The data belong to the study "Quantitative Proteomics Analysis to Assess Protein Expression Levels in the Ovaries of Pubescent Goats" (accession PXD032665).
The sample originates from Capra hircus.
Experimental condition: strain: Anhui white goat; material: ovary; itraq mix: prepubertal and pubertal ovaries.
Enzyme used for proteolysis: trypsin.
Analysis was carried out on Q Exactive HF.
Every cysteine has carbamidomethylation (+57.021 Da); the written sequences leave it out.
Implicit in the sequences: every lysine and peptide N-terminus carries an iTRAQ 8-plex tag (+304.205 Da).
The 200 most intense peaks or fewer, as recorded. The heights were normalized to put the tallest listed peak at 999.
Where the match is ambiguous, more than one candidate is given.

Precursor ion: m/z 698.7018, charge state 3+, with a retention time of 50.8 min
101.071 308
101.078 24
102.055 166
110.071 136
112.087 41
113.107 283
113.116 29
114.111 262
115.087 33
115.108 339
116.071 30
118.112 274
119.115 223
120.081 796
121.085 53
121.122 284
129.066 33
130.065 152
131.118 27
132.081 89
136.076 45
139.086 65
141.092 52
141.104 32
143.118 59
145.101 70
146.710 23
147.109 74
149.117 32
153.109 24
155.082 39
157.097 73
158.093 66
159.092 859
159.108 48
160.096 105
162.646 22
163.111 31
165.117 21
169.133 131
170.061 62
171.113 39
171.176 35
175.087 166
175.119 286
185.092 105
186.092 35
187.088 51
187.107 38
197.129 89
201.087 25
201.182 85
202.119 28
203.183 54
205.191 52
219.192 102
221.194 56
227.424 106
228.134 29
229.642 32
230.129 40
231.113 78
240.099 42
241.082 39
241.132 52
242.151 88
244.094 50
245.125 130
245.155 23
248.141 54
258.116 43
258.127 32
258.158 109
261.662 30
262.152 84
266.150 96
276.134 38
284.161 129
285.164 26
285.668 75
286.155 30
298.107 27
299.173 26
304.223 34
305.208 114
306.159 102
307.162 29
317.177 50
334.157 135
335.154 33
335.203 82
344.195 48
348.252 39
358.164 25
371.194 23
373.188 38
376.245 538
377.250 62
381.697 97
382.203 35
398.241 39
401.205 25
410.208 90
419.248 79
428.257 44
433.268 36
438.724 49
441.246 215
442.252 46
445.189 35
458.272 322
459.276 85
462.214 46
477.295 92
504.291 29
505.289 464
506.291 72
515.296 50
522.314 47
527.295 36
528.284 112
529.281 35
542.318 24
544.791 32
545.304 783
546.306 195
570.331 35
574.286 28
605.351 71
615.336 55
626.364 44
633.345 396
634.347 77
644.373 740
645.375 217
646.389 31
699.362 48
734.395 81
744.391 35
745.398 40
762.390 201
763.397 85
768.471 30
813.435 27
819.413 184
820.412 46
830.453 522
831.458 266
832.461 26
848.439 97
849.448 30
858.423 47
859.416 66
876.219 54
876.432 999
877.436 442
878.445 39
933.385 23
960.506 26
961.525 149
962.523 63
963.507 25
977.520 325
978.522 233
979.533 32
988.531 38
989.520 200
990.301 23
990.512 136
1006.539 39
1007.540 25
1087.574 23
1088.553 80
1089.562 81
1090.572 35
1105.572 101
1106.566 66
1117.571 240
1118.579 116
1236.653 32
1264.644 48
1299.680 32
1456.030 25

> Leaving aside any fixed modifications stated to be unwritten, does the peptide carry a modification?
No, none.

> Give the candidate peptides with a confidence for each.
- AEQEGGLQFWVSPVSR, probability 99%

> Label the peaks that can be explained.
101.071: imm Q, 102.055: imm E, 112.087: imm R-NH3, 113.107: reporter, 113.116: reporter, 114.111: reporter, 115.108: reporter, 118.112: reporter, 119.115: reporter, 121.122: reporter, 143.118: internal GL-CO, 157.097: internal SP-CO, 158.093: y1-NH3, 159.092: imm W, 160.096: imm W M+1, 169.133: internal PV-CO, 171.113: internal GL, 175.119: y1, 185.092: internal SP, 187.107: internal VS, 197.129: internal PV, 228.134: internal GGL, 229.642: y4^2, 242.151: internal LQ, 244.094: internal EGG, 245.125: y2-NH3, 248.141: internal QF-CO, 258.158: internal WV-CO, 262.152: y2, 266.150: internal VSP-H2O, 276.134: internal QF, 284.161: internal VSP, 285.164: internal VSP M+1, 286.155: internal WV, 299.173: internal GLQ, 306.159: internal FW-CO, 307.162: internal FW-CO M+1, 334.157: internal FW, 344.195: y3-NH3, 348.252: a1, 371.194: internal SPVS, 373.188: internal WVS, 376.245: b1, 377.250: b1 M+1, 441.246: y4-NH3, 442.252: y4-NH3 M+1, 458.272: y4, 459.276: y4 M+1, 462.214: internal QFW, 477.295: a2, 505.289: b2, 506.291: b2 M+1, 527.295: y5-H2O, 528.284: y5-NH3, 545.304: y5, 546.306: y5 M+1, 605.351: a3, 615.336: b3-H2O, 626.364: y6-H2O, 633.345: b3, 634.347: b3 M+1, 644.373: y6, 645.375: y6 M+1, 734.395: a4, 744.391: b4-H2O, 762.390: b4, 763.397: b4 M+1, 813.435: y7-NH3, 819.413: b5, 820.412: b5 M+1, 830.453: y7, 831.458: y7 M+1, 832.461: y7 M+2, 848.439: a6, 849.448: a6 M+1, 858.423: b6-H2O, 859.416: b6-NH3, 876.432: b6, 877.436: b6 M+1, 878.445: b6 M+2, 960.506: y8-NH3, 961.525: a7, 962.523: a7 M+1, 977.520: y8, 978.522: y8 M+1, 979.533: y8 M+2, 989.520: b7, 1087.574: y9-H2O, 1088.553: y9-NH3, 1089.562: y9-NH3 M+1, 1090.572: y9-NH3 M+2, 1105.572: y9, 1117.571: b8, 1118.579: b8 M+1, 1236.653: a9, 1264.644: b9